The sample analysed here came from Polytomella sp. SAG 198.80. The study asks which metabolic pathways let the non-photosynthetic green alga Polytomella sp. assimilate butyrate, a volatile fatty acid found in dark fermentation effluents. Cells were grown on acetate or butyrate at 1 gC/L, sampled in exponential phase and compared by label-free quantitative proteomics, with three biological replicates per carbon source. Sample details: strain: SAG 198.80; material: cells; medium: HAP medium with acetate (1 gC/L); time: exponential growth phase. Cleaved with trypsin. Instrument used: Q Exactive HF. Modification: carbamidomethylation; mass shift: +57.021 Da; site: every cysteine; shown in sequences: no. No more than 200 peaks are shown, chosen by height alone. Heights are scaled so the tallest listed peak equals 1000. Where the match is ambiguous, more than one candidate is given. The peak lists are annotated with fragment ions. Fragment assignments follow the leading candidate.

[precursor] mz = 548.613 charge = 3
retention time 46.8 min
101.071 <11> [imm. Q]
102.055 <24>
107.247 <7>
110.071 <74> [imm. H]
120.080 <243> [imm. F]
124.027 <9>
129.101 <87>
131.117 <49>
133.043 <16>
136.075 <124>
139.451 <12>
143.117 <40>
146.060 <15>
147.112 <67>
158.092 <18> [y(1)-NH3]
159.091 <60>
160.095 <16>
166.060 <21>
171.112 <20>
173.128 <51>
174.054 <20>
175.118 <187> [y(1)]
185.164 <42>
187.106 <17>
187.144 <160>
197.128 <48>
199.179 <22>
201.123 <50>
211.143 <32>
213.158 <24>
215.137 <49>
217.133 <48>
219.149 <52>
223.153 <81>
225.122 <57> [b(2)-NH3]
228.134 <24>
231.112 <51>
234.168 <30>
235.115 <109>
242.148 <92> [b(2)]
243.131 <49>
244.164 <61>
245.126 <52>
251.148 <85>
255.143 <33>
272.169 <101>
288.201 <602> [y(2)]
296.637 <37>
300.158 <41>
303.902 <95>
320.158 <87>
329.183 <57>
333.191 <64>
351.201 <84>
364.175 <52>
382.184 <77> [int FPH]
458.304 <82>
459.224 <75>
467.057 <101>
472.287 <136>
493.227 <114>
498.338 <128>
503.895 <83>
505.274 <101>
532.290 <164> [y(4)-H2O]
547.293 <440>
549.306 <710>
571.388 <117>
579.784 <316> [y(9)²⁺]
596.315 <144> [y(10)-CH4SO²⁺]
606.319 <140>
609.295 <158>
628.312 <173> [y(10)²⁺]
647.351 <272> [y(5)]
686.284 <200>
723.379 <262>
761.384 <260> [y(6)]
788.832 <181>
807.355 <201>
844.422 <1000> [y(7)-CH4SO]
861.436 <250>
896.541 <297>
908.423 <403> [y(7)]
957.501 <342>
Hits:
- LQFPHIM(+15.99)NPFDLR (99%)
Modifications: oxidation on M7 | Monoisotopic mass: 1642.8290 Da | Explained intensity: 39% | Neutral mass: 1642.817 Da | Order taken from the database: L1-Q2, H5-I6, P9-D11